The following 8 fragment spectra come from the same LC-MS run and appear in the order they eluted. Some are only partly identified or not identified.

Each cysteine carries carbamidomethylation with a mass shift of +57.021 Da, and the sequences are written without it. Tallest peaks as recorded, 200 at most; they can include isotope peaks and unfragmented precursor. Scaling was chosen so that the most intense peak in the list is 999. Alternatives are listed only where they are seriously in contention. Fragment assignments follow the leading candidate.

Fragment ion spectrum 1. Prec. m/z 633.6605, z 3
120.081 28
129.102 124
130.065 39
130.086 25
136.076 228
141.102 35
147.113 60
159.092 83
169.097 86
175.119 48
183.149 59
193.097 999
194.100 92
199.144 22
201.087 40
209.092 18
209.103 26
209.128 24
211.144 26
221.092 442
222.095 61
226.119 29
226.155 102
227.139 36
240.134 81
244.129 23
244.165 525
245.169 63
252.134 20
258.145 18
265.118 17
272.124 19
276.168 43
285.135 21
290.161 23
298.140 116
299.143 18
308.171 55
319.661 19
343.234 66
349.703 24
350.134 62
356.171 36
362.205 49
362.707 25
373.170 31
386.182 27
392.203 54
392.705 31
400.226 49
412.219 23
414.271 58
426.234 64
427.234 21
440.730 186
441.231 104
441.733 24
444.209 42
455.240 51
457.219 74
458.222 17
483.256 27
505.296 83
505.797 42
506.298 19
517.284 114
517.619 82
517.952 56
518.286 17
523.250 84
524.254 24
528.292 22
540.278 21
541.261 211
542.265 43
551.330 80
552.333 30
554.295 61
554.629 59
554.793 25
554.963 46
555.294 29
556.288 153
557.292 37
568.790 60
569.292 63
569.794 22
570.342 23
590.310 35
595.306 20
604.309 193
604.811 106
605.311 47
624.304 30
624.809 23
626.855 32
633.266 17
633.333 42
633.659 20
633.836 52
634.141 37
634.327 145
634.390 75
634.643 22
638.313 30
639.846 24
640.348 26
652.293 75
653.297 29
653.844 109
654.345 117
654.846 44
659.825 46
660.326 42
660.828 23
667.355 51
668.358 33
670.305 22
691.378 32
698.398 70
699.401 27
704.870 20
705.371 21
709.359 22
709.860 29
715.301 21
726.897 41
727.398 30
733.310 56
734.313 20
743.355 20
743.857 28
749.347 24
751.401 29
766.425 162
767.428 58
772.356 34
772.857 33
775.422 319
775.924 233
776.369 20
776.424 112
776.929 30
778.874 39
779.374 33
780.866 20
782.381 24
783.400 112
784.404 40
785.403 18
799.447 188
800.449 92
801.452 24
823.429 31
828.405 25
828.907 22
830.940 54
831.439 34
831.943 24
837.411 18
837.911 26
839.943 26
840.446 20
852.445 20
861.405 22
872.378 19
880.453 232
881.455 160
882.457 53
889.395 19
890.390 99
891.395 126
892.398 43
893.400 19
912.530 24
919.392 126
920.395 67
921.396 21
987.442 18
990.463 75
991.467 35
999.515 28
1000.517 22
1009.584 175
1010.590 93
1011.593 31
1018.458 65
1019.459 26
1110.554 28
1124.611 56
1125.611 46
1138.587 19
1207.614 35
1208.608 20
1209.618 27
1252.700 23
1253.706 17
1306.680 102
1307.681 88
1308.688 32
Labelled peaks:
y1 +K: 147.113
y2 +P: 244.165
y3 +V: 343.234
y4 +A: 414.271
y5 +H: 551.330
y5^2: 276.168
y6 +F: 698.398
y6^2: 349.703
y7 +T: 799.447
y7^2: 400.226
y8 +I: 912.530
y9 +P: 1009.584
y9^2: 505.296
y10 +D: 1124.611
y11 +K: 1252.700
y11^2: 626.855
y12^2 +E: 691.378
y13^2 +A: 726.897
y14^2 +P: 775.422
y14^3: 517.284
y15^2 +E: 839.943
b2 +GY: 221.092
b3 +E: 350.134
b8: 890.390
b9 +P: 987.442
b13^2: 743.355
b14^2 +A: 778.874
b15^2 +V: 828.405
y1-H2O: 129.102
y1-NH3: 130.086
y2-H2O: 226.155
y2-NH3: 227.139
y10-NH3^2: 554.295
y15-H2O^2: 830.940
b8-H2O: 872.378
a2: 193.097
prec^3: 633.659
int. PA-CO: 141.102
int. PA: 169.097
int. PI-CO: 183.149
int. AE: 201.087
int. HA: 209.103
int. PI: 211.144
int. EK-H2O: 240.134
int. KD: 244.129
int. EK: 258.145
int. FH: 285.135
int. EPA: 298.140
int. HAV: 308.171
int. FHA: 356.171
int. ITF: 362.205
int. EKD: 373.170
int. TFH: 386.182
int. PAEK: 426.234
int. AEKD: 444.209
int. FHAV: 455.240
int. TFHA: 457.219
int. PAEKD: 541.261
int. PAEKDP: 638.313
int. PITFHA: 667.355
immonium F: 120.081
immonium Y: 136.076
a2 iso1: 194.100
b2 iso1: 222.095
y2 iso1: 245.169
int. EPA iso1: 299.143
int. PAEK iso1: 427.234
int. TFHA iso1: 458.222
y9^2 iso1: 505.797
y9^2 iso2: 506.298
y14^3 iso1: 517.619
y14^3 iso2: 517.952
y14^3 iso3: 518.286
int. PAEKD iso1: 542.265
y5 iso1: 552.333
y10-NH3^2 iso1: 554.793
y10-NH3^2 iso2: 555.294
int. PITFHA iso1: 668.358
y6 iso1: 699.401
y13^2 iso1: 727.398
b13^2 iso1: 743.857
y14^2 iso1: 775.924
y14^2 iso2: 776.424
y14^2 iso3: 776.929
b14^2 iso1: 779.374
y7 iso1: 800.449
y7 iso2: 801.452
b15^2 iso1: 828.907
y15-H2O^2 iso1: 831.439
y15-H2O^2 iso2: 831.943
y15^2 iso1: 840.446
y9 iso1: 1010.590
y9 iso2: 1011.593
y10 iso1: 1125.611
y11 iso1: 1253.706
Ranking:
#1 GYEPAEKDPITFHAVPK (99%)
Share of listed intensity explained: 58% | Protein match: 1-deoxy-D-xylulose-5-phosphate synthase (dxs, Q8XE76) | Location: 287-303

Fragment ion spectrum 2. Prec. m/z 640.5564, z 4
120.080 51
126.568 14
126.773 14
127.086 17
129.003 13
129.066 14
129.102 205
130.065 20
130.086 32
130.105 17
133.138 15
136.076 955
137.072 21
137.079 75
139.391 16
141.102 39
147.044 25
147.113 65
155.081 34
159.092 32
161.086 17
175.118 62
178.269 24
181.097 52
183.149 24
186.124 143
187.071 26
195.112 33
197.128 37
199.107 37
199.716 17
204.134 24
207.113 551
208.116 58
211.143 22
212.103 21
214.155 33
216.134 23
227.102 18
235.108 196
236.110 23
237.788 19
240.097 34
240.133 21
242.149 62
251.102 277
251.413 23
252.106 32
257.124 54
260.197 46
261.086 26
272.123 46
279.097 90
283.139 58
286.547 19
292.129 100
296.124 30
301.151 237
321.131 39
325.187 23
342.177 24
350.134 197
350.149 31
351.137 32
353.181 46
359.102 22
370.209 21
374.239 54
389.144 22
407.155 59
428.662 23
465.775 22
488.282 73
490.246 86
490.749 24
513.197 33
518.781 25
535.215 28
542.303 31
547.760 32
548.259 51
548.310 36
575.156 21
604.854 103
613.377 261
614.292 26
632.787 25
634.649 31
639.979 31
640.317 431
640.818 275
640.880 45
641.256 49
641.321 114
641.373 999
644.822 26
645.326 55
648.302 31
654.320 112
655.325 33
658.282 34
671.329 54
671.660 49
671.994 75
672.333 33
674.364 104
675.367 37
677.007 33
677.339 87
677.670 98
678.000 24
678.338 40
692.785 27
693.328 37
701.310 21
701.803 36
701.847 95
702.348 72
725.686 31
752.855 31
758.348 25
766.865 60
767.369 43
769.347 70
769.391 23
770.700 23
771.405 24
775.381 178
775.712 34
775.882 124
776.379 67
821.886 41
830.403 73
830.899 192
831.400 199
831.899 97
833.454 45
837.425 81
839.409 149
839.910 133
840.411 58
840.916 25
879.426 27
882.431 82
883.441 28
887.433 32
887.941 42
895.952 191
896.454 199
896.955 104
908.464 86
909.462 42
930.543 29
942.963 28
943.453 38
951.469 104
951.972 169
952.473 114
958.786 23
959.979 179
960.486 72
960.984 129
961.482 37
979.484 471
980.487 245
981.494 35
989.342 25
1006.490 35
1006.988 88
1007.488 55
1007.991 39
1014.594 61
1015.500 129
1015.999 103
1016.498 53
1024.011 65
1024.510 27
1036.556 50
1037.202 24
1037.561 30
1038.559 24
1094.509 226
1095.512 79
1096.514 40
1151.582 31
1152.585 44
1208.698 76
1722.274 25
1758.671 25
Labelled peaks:
y1 +K: 147.113
y2 +L: 260.197
y3 +N: 374.239
y4 +N: 488.282
y5 +W: 674.364
y6 +Y: 837.425
y7 +A: 908.464
y8 +K: 1036.556
y8^2: 518.781
y9 +D: 1151.582
y10^2 +H: 644.822
y11^2 +N: 701.847
y12^2 +F: 775.381
y13^2 +Q: 839.409
y14^2 +I: 895.952
y15^2 +Q: 959.979
y16^2 +Q: 1024.011
b2 +YA: 235.108
b3 +D: 350.134
b4 +Y: 513.197
y1-H2O: 129.102
y1-NH3: 130.086
y11-NH3^2: 693.328
y12-NH3^2: 766.865
y13-H2O^2: 830.403
y13-NH3^2: 830.899
y14-NH3^2: 887.433
y15-NH3^2: 951.469
y16-NH3^2: 1015.500
a2: 207.113
int. AD: 187.071
int. QI-CO: 214.155
int. QI: 242.149
int. DY-CO: 251.102
int. QQ: 257.124
int. DY: 279.097
int. YQ: 292.129
int. NNL: 342.177
int. YW: 350.149
int. QQI: 370.209
int. DYQ: 407.155
int. DYQQ: 535.215
immonium F: 120.080
immonium Y: 136.076
immonium W: 159.092
y1-H2O iso1: 130.105
immonium Y iso1: 137.079
a2 iso1: 208.116
b2 iso1: 236.110
int. DY-CO iso1: 252.106
b3 iso1: 351.137
y5 iso1: 675.367
y11^2 iso1: 702.348
y12-NH3^2 iso1: 767.369
y12^2 iso1: 775.882
y12^2 iso2: 776.379
y13-NH3^2 iso1: 831.400
y13-NH3^2 iso2: 831.899
y13^2 iso1: 839.910
y13^2 iso2: 840.411
y13^2 iso3: 840.916
y14-NH3^2 iso1: 887.941
y14^2 iso1: 896.454
y14^2 iso2: 896.955
y7 iso1: 909.462
y15-NH3^2 iso1: 951.972
y15-NH3^2 iso2: 952.473
y15^2 iso1: 960.486
y15^2 iso2: 960.984
y15^2 iso3: 961.482
y16-NH3^2 iso1: 1015.999
y16-NH3^2 iso2: 1016.498
y16^2 iso1: 1024.510
y8 iso1: 1037.561
y8 iso2: 1038.559
y9 iso1: 1152.585
Ranking:
#1 YADYQQIQFNHDKAYWNNLK (99%)
Share of listed intensity explained: 51% | Protein match: Glucans biosynthesis protein G (mdoG, P67556) | Location: 56-75

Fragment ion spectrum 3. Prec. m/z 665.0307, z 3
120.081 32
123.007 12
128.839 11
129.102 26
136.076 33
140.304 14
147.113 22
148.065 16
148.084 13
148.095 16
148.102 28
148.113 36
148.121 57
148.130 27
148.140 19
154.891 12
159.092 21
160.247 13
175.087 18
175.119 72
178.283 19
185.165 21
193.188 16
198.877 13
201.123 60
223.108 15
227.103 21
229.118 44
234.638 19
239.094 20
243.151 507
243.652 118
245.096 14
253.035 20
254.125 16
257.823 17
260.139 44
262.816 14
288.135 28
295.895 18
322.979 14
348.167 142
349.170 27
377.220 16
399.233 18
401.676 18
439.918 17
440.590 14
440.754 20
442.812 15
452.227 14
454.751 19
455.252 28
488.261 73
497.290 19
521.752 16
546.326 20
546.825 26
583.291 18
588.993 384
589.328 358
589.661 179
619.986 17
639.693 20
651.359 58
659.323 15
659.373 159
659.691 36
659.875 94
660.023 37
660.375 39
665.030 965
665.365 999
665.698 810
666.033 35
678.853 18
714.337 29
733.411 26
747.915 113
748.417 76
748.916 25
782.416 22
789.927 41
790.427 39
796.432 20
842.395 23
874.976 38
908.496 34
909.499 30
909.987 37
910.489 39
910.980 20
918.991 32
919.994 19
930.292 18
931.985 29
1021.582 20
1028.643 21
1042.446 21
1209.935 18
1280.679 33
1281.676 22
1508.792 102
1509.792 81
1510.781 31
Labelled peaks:
y1 +R: 175.119
y4^2 +GPR: 243.151
y13^2: 747.915
y15^3 +NR: 588.993
b2 +LD: 229.118
b8: 908.496
b8^2: 454.751
b9 +L: 1021.582
b13: 1508.792
b16^2 +GPR: 909.987
y4-NH3^2: 234.638
y5-NH3: 583.291
y6-NH3: 714.337
y7-NH3: 842.395
y16-NH3^2: 931.985
a2: 201.123
prec^3: 665.030
y4^2 iso1: 243.652
y15^3 iso1: 589.328
y15^3 iso2: 589.661
prec^3 iso1: 665.365
prec^3 iso2: 665.698
prec^3 iso3: 666.033
y13^2 iso1: 748.417
y13^2 iso2: 748.916
b8 iso1: 909.499
b16^2 iso1: 910.489
b13 iso1: 1509.792
Ranking:
#1 LDNRPLAQLLQMDGPRR (90%)
Share of listed intensity explained: 71% | Protein match: Sigma-E factor regulatory protein RseB (rseB, P0AFY0) | Location: 65-81

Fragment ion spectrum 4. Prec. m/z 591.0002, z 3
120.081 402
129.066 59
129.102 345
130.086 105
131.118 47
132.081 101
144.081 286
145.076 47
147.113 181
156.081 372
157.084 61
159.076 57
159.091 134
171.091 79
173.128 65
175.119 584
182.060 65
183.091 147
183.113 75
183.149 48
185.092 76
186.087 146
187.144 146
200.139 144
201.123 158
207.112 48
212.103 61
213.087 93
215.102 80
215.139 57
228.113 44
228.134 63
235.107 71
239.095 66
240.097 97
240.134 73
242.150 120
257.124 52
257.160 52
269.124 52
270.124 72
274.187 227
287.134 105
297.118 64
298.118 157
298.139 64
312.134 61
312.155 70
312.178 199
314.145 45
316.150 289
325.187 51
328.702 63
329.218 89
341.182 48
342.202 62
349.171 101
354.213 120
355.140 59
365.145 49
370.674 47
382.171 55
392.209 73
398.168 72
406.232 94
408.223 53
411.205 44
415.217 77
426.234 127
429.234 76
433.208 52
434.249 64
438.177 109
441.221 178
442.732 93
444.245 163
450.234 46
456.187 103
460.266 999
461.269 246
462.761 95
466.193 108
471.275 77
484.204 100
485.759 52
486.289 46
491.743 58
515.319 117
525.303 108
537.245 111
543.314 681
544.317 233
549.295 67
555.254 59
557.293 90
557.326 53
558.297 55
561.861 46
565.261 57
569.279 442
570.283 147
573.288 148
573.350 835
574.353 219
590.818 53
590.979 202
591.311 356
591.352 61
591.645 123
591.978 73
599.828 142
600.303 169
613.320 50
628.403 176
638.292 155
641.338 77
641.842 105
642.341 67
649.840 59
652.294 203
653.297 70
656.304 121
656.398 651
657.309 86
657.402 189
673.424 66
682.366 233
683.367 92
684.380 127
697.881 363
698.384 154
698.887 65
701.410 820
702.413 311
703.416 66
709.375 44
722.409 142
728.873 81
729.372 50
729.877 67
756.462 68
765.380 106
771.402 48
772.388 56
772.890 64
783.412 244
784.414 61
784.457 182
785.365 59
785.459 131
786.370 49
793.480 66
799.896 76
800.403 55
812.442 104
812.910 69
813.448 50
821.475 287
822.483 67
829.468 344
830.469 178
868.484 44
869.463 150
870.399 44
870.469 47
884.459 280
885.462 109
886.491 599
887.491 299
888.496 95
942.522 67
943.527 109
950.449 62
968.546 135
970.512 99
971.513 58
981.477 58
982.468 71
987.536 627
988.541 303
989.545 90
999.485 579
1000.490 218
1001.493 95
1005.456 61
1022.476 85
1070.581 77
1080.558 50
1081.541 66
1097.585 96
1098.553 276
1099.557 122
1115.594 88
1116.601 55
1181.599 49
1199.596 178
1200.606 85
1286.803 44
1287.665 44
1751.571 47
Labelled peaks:
y1 +R: 175.119
y2 +V: 274.187
y3 +W: 460.266
y4 +I: 573.350
y5 +Q: 701.410
y6 +Q: 829.468
y7 +G: 886.491
y8 +T: 987.536
y9 +Q: 1115.594
b3 +KVT: 329.218
b4 +D: 444.245
b5 +V: 543.314
b6 +L: 656.398
b6^2: 328.702
b7 +Q: 784.457
b9 +TG: 942.522
b10 +Q: 1070.581
b11^2 +Q: 599.828
y2-NH3: 257.160
y5-NH3: 684.380
y6-NH3: 812.442
y7-NH3: 869.463
y8-NH3: 970.512
y8-NH3^2: 485.759
y9-H2O: 1097.585
y9-H2O^2: 549.295
b4-H2O: 426.234
b5-H2O: 525.303
b8-NH3: 868.484
b8-H2O^2: 434.249
b9-H2O^2: 462.761
a5: 515.319
a6: 628.403
a7: 756.462
int. TG: 159.076
int. VT-CO: 173.128
int. VT-H2O: 183.113
int. GQ: 186.087
int. VT: 201.123
int. DV: 215.102
int. LQ: 242.150
int. QQ: 257.124
int. QTG-H2O: 269.124
int. QTG: 287.134
int. VTD-H2O: 298.139
int. GQQ: 314.145
int. VTD: 316.150
int. VTDV: 415.217
int. TDVL: 429.234
immonium W: 159.091
y3 iso1: 461.269
b5 iso1: 544.317
y4 iso1: 574.353
b6 iso1: 657.402
y5 iso1: 702.413
y5 iso2: 703.416
b7 iso1: 785.459
y6-NH3 iso1: 813.448
y6 iso1: 830.469
y7-NH3 iso1: 870.469
y7 iso1: 887.491
y7 iso2: 888.496
y8-NH3 iso1: 971.513
y8 iso1: 988.541
y8 iso2: 989.545
y9 iso1: 1116.601
Ranking:
#1 KVTDVLQTGQQIWVR (99%)
Share of listed intensity explained: 47% | Protein match: Penicillin-binding protein 1A (mrcA, P02918) | Location: 397-411

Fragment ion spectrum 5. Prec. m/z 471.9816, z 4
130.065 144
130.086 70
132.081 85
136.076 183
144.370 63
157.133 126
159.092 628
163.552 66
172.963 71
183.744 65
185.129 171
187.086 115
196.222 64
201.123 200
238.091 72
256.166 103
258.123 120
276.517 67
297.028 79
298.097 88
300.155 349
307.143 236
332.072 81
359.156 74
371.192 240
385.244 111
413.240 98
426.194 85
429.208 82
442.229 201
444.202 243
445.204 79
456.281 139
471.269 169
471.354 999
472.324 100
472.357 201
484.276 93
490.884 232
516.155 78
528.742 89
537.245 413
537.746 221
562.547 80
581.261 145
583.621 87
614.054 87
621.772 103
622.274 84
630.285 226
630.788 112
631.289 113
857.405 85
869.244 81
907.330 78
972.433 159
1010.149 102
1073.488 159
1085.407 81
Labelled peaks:
y2 +CK: 307.143
y3 +H: 444.202
y4 +H: 581.261
y6 +YL: 857.405
y6^2: 429.208
y7 +D: 972.433
y8 +T: 1073.488
y8^2: 537.245
y9^2 +W: 630.285
b2 +LA: 185.129
b3 +D: 300.155
b4 +I: 413.240
b5 +A: 484.276
y1-NH3: 130.086
y3-H2O: 426.194
y9-NH3^2: 621.772
a2: 157.133
a4: 385.244
a5: 456.281
int. IAA: 256.166
int. AW: 258.123
int. HC: 298.097
int. ADIA: 371.192
immonium Y: 136.076
immonium W: 159.092
y3 iso1: 445.204
y8^2 iso1: 537.746
y9-NH3^2 iso1: 622.274
y9^2 iso1: 630.788
y9^2 iso2: 631.289
Ranking:
#1 LADIAAAWTDYLHHCK (99%)
Share of listed intensity explained: 56% | Protein match: Ras-like GTPase YcjX (ycjX, P76046) | Location: 189-204

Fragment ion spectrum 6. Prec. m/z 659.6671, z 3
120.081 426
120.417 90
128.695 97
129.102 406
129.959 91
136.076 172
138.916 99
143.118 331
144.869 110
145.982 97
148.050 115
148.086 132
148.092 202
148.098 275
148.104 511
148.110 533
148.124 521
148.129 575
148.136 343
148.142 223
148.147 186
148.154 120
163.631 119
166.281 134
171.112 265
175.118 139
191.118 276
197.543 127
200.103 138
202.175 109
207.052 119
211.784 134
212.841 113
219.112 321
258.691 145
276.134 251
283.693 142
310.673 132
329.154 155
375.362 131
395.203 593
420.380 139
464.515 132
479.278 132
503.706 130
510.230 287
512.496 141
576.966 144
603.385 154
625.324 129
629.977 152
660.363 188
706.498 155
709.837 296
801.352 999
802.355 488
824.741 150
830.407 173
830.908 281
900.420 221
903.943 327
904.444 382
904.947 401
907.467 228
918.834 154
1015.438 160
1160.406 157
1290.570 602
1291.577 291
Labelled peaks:
y1 +R: 175.118
y3 +YG: 395.203
y4 +D: 510.230
y5^2 +F: 329.154
y7 +GS: 801.352
y8 +V: 900.420
y9 +D: 1015.438
y11 +FQ: 1290.570
y12^2 +K: 709.837
y15^2 +AGL: 830.407
y16^2 +F: 903.943
b2 +VA: 171.112
a2: 143.118
int. FAG: 276.134
immonium F: 120.081
immonium Y: 136.076
y7 iso1: 802.355
y15^2 iso1: 830.908
y16^2 iso1: 904.444
y16^2 iso2: 904.947
y11 iso1: 1291.577
Ranking:
#1 VAFAGLKFQDVGSFDYGR (99%)
Share of listed intensity explained: 44% | Protein match: Outer membrane porin C (ompC, Q8XE41) | Location: 96-113

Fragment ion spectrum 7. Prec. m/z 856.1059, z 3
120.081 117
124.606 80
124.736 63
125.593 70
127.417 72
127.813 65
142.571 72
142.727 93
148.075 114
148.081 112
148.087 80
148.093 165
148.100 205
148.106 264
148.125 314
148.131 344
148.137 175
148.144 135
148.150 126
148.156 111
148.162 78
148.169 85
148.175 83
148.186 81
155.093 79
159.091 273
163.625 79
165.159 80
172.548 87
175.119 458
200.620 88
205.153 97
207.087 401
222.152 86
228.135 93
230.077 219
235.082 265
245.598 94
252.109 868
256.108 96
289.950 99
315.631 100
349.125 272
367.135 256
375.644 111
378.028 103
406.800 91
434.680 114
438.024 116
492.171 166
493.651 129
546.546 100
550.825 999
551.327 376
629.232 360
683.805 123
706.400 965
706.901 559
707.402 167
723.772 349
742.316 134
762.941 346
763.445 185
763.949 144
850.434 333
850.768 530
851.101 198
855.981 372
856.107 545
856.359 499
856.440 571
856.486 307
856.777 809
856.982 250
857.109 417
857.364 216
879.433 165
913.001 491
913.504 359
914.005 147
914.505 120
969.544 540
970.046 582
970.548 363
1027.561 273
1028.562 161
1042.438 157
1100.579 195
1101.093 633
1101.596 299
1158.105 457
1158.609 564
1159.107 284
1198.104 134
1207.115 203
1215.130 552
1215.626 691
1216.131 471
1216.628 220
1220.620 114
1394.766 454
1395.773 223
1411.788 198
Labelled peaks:
y1 +R: 175.119
y9^2: 550.825
y12 +PVD: 1411.788
y12^2: 706.400
y13^2 +I: 762.941
y15^2 +NW: 913.001
y16^2 +L: 969.544
y19^2 +DFD: 1158.105
y20^2 +N: 1215.130
b2 +HN: 252.109
b3 +D: 367.135
b5 +FD: 629.232
b6 +L: 742.316
b8 +NW: 1042.438
y12-NH3: 1394.766
b2-NH3: 235.082
b3-H2O: 349.125
prec-NH3^3: 850.434
prec^3: 856.107
int. LN: 228.135
int. ND: 230.077
int. NDFD: 492.171
immonium F: 120.081
immonium W: 159.091
y9^2 iso1: 551.327
y12^2 iso1: 706.901
y12^2 iso2: 707.402
y13^2 iso1: 763.445
y13^2 iso2: 763.949
prec-NH3^3 iso1: 850.768
prec-NH3^3 iso2: 851.101
prec^3 iso1: 856.440
prec^3 iso2: 856.777
prec^3 iso3: 857.109
y15^2 iso1: 913.504
y15^2 iso2: 914.005
y15^2 iso3: 914.505
y16^2 iso1: 970.046
y16^2 iso2: 970.548
y19^2 iso1: 1158.609
y19^2 iso2: 1159.107
y20^2 iso1: 1215.626
y20^2 iso2: 1216.131
y20^2 iso3: 1216.628
y12-NH3 iso1: 1395.773
Ranking:
#1 HNDFDLNWIPVDSIERIEVVR (90%)
Share of listed intensity explained: 65% | Protein match: Colicin I receptor (cirA, P17315) | Location: 117-137

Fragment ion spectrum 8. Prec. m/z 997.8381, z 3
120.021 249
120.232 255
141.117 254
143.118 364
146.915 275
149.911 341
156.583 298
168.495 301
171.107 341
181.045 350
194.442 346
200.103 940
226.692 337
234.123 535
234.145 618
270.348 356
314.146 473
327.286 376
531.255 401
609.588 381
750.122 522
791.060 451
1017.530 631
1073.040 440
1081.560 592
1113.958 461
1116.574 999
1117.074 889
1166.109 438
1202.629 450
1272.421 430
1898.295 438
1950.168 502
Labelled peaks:
y2 +SK: 234.145
y19^2: 1116.574
y20^2 +V: 1166.109
b2 +AQ: 200.103
b3 +N: 314.146
y19^2 iso1: 1117.074
Ranking:
#1 AQNFEAVAQYQFDFGLRPSLAYLQSK (60%)

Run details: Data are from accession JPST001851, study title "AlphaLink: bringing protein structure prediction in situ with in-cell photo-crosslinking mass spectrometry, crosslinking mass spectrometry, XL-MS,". The sample was taken from Escherichia coli. Sample details: run type: fraction series; strain: K12; material: cells; treatment: photo-leucine labelling and in-cell UV crosslinking; dose: 0.75 mM photo-leucine; time: 22 h growth; medium: M9 minimal medium with 0.2% glucose; extract: membrane fraction, crosslinked peptides enriched by SCX and SEC; fraction: SCX20_SEC10. Digestion enzyme: trypsin. The data come from Orbitrap Fusion Lumos.